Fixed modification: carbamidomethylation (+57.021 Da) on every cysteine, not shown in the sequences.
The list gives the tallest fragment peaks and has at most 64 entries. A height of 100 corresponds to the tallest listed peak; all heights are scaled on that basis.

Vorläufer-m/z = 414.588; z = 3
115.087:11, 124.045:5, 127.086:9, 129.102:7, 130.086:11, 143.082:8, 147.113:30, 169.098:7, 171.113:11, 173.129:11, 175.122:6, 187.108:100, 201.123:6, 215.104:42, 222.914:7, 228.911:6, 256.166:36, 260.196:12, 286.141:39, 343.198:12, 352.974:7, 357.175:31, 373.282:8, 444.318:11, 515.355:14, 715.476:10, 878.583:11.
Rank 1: DVAAVASLAAILK [almost certain]
Modifications: none; Chemical formula: C56H100N14O17; Matched intensity: 88%; Bonds covered: 9 of 12; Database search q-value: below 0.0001; Source protein: Paraslipin (FUT82_15255, A0A0B7H044); Measured neutral mass: 1240.742 Da
Matched peaks:
115.087:11 "AA-CO internal", 124.045:5 "?", 127.086:9 "?", 129.102:7 "y1-H2O", 130.086:11 "y1-NH3", 143.082:8 "AA internal", 147.113:30 "y1", 169.098:7 "?", 171.113:11 "VA internal", 173.129:11 "SL-CO internal", 175.122:6 "?", 187.108:100 "a2", 201.123:6 "SL internal", 215.104:42 "b2", 222.914:7 "?", 228.911:6 "?", 256.166:36 "LAA internal", 260.196:12 "y2", 286.141:39 "b3", 343.198:12 "ASLA internal", 352.974:7 "?", 357.175:31 "b4", 373.282:8 "y3", 444.318:11 "y4", 515.355:14 "y5", 715.476:10 "y7", 878.583:11 "?".

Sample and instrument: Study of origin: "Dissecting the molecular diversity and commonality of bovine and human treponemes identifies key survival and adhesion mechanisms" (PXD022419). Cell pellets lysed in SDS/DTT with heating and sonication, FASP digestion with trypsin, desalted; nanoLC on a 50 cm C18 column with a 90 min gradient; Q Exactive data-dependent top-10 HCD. Digestion: trypsin. Data acquired on Q Exactive.